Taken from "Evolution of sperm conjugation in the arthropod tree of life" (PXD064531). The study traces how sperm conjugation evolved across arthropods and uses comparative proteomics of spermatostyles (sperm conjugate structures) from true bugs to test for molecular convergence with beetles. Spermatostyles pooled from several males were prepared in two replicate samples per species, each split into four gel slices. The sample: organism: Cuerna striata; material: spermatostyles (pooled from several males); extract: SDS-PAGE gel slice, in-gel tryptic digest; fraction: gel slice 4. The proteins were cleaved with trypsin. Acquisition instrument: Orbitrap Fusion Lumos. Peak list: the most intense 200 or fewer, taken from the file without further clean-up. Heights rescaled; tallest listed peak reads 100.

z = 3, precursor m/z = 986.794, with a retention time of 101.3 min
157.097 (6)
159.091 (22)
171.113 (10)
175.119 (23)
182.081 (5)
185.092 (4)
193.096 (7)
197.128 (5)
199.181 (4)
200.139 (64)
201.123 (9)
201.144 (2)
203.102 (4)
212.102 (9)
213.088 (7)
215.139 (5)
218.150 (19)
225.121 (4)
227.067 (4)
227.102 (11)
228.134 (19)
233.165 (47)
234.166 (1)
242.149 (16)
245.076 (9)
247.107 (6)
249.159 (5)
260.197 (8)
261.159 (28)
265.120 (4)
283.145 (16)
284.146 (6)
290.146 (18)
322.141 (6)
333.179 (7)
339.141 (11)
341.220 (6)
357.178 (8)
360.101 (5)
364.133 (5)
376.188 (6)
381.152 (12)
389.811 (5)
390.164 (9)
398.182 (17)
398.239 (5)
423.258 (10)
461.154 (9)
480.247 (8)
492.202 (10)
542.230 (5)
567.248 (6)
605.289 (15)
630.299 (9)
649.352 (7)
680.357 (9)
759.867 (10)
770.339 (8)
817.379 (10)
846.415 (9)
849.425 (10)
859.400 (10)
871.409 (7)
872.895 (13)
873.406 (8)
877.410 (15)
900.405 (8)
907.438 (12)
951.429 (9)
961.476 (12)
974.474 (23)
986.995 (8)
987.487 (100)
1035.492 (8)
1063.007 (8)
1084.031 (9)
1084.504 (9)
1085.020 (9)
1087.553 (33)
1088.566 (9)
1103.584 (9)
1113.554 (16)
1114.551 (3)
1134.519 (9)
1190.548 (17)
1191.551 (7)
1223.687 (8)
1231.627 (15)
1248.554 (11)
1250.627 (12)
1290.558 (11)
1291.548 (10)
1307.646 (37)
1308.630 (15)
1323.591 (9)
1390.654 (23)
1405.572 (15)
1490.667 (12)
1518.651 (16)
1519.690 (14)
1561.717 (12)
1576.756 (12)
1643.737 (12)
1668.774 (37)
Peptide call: [+57.0215]-GILGYTEDDVVSSDFIGDNHSSIFDAK, very low, 35%; anything else, medium, 65%
Observed mass: 2957.360 Da
Labelled peaks:
200.139 a2
201.123 y2-NH3
201.144 a2+i
218.150 y2
228.134 b2
333.179 y3
341.220 b3
398.239 b4
480.247 y4
680.357 y6
1084.504 y20(2+)
1190.548 y11
1191.551 y11+i
1490.667 b14-H2O